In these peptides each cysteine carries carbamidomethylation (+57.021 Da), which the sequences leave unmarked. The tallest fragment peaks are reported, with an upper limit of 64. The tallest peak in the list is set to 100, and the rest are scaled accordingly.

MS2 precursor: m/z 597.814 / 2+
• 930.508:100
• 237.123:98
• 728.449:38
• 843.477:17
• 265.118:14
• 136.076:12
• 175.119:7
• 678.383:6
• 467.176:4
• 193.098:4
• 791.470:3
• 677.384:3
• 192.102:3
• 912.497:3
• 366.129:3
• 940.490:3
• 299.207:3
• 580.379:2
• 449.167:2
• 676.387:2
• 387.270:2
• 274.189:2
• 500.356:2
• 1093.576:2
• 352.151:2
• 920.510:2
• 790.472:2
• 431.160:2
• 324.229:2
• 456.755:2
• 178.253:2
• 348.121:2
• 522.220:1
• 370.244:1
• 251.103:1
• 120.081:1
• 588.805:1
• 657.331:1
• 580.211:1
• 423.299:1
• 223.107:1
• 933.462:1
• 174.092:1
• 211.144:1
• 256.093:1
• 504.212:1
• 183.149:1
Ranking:
* TYSDMPLLVR, probability 99%
Mods: none
Monoisotopic mass: 1193.6114 Da
Share of listed intensity explained: 90%
Measured neutral mass: 1193.613 Da
Fragment ions:
136.076  immonium Y
175.119  y1
183.149  int. PL-CO
211.144  int. PL
223.107  int. YS-CO
237.123  a2
251.103  int. YS
265.118  b2
274.189  y2
299.207  y5++
324.229  int. PLL
348.121  int. YSD-H2O
352.151  b3
366.129  int. YSD
370.244  y3-NH3
387.270  y3
423.299  int. PLLV
431.160  int. SDMP
449.167  b4-H2O
456.755  y8-H2O++
467.176  b4
500.356  y4
580.211  b5-H2O
580.379  y5-NH3
588.805  precursor-H2O++
728.449  y6
843.477  y7
912.497  y8-H2O
930.508  y8
1093.576  y9

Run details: The biological material was derived from Moorella thermoacetica ATCC 39073. Proteins extracted with 1% SDS and 8 M urea, sonicated, trypsin digested, C18 spin column cleanup; EASY-nano-LC 1200 coupled to Orbitrap Fusion Lumos, DDA, label-free. Experimental condition: strain: ATCC 39073. The peptides come from proteins digested with trypsin. The peptide ions were fragmented by HCD; the mass spectrometer was Orbitrap Fusion Lumos.